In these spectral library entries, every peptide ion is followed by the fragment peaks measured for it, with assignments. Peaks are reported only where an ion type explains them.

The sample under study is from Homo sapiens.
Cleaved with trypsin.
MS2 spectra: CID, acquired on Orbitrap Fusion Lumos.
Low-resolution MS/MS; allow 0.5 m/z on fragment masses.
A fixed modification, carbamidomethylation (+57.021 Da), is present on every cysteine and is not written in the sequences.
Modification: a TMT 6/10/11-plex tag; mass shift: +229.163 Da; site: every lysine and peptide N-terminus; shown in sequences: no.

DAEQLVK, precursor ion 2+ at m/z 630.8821
345.21 37 b1
376.31 73 y1
388.28 10 a2
416.23 16 b2
475.42 50 y2
517.43 9 a3
545.31 58 b3
588.47 28 y3
622.14 100 precursor-H2O++
673.37 42 b4
716.59 42 y4
758.47 10 a5
786.51 52 b5
827.58 6 y5-H2O
845.57 26 y5
885.59 62 b6
916.63 42 y6
Assignment confidence: very high